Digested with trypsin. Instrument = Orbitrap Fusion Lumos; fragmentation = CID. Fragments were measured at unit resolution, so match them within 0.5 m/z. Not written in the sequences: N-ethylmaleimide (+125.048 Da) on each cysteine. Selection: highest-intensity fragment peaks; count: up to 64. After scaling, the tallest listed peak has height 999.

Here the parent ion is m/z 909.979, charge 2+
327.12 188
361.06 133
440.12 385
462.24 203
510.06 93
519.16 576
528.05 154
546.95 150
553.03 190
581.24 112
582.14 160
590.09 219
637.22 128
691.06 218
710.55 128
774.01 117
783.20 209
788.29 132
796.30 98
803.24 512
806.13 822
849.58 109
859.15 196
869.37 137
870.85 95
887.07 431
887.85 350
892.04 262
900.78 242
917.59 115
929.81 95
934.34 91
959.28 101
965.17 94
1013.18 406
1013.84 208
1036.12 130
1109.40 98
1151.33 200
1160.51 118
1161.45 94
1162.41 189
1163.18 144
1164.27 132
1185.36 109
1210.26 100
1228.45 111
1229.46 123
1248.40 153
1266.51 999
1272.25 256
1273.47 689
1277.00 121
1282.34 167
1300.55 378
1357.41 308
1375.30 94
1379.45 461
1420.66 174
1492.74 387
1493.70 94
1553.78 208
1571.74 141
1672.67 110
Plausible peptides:
1. NVILIDDMVDTAGTITK (confidence 0.99)
Modifications: none; Explained intensity: 57%; Cleavages seen: 14 of 16
Matched peaks:
327.12 188 b3
361.06 133 y3
440.12 385 b4
462.24 203 y4
510.06 93 none
519.16 576 y5
528.05 154 none
546.95 150 none
553.03 190 b5
581.24 112 none
582.14 160 none
590.09 219 y6
637.22 128 none
691.06 218 y7
710.55 128 none
774.01 117 none
783.20 209 b7
788.29 132 y8-H2O
796.30 98 none
803.24 512 y15^2
806.13 822 y8
849.58 109 none
859.15 196 none
869.37 137 none
870.85 95 none
887.07 431 none
887.85 350 none
892.04 262 none
900.78 242 parent-H2O^2
917.59 115 none
929.81 95 none
934.34 91 none
959.28 101 none
965.17 94 none
1013.18 406 b9
1013.84 208 none
1036.12 130 y10
1109.40 98 none
1151.33 200 y11
1160.51 118 none
1161.45 94 none
1162.41 189 none
1163.18 144 none
1164.27 132 none
1185.36 109 none
1210.26 100 none
1228.45 111 none
1229.46 123 b11
1248.40 153 y12-H2O
1266.51 999 y12
1272.25 256 none
1273.47 689 none
1277.00 121 none
1282.34 167 b12-H2O
1300.55 378 b12
1357.41 308 b13
1375.30 94 none
1379.45 461 y13
1420.66 174 none
1492.74 387 y14
1493.70 94 y14+i
1553.78 208 none
1571.74 141 b15
1672.67 110 b16